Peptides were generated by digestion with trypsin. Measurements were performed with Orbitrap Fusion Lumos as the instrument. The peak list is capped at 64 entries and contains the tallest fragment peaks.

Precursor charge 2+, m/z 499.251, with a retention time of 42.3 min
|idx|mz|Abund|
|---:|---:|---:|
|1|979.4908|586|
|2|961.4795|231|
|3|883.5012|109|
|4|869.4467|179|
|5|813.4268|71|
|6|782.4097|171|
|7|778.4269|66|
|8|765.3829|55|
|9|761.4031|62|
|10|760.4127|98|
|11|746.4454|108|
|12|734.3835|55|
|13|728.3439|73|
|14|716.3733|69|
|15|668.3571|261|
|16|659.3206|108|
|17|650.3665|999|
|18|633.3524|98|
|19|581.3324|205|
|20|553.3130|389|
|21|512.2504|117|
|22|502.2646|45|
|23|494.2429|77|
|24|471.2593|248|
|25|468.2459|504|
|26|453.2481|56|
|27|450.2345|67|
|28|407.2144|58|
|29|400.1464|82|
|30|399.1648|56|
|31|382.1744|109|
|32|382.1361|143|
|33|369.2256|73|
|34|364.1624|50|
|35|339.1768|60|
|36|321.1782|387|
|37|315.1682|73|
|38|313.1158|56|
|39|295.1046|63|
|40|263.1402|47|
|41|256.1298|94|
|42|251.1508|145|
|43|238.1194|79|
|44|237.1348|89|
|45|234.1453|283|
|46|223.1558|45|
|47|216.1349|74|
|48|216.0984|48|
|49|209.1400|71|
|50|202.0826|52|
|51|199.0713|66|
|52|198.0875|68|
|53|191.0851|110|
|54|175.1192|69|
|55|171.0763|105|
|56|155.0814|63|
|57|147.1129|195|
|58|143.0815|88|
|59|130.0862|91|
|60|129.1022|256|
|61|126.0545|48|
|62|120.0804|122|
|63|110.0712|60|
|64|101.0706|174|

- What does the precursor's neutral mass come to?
  996.487 Da, calculated as (m/z − 1.00728) × 2.

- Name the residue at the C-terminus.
  K, that is, lysine.

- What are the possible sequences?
  - QSNSLFSSK [99%]

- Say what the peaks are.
  * 101.0706 = a1
* 120.0804 = imm(F)
* 129.1022 = y1-H2O
* 130.0862 = y1-NH3
* 147.1129 = y1
* 198.0875 = b2-H2O
* 199.0713 = b2-NH3
* 216.0984 = b2
* 216.1349 = y2-H2O
* 234.1453 = y2
* 313.1158 = b3-NH3
* 315.1682 = NSL internal
* 321.1782 = y3
* 399.1648 = b4-H2O
* 400.1464 = b4-NH3
* 450.2345 = y4-H2O
* 468.2459 = y4
* 512.2504 = b5-H2O
* 581.3324 = y5
* 659.3206 = b6-H2O
* 668.3571 = y6
* 765.3829 = y7-NH3
* 782.4097 = y7
* 869.4467 = y8

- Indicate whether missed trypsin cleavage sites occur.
  There are none.

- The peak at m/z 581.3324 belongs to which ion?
  m/z 581.3324 is identified as y5, representing the last 5 residues (LFSSK), charge 1+.

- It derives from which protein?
  Cystatin domain-containing protein (g.30725, A0A1B6GWI6, Cuerna arida), residues 489 to 497.